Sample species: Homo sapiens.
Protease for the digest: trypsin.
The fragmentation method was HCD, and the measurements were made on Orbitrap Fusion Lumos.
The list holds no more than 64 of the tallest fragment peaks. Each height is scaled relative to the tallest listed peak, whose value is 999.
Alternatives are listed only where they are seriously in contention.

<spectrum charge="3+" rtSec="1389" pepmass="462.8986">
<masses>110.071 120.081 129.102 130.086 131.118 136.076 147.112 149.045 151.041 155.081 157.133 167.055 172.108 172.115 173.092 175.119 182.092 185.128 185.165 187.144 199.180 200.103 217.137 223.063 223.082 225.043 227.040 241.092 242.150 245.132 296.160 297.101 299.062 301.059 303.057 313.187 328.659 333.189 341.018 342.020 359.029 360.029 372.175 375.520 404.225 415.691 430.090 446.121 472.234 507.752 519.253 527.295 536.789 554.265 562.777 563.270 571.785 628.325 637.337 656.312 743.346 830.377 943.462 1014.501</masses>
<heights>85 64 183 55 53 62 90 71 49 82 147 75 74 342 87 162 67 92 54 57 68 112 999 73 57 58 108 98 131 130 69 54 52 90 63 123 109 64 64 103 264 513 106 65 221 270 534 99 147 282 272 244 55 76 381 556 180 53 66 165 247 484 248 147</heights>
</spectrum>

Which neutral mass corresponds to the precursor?
Result 1385.674 Da; calc: (m/z − 1.00728) × 3.

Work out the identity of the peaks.
mz,ion
110.071,H immonium
157.133,internal AL-CO
172.108,internal QA-CO
175.119,y_1
185.128,internal AL
200.103,internal QA
217.137,a_2
242.150,internal IQ
245.132,b_2
313.187,internal IQA
328.659,y_6²⁺
333.189,y_3
372.175,y_7²⁺
404.225,y_4
415.691,y_8²⁺
472.234,y_9²⁺
507.752,y_10²⁺
519.253,y_5
562.777,y_11-H2O²⁺
563.270,y_11-NH3²⁺
571.785,y_11²⁺
628.325,y_12²⁺
656.312,y_6
743.346,y_7
830.377,y_8
943.462,y_9
1014.501,y_10

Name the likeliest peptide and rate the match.
MIQALSSHDAGTR 99%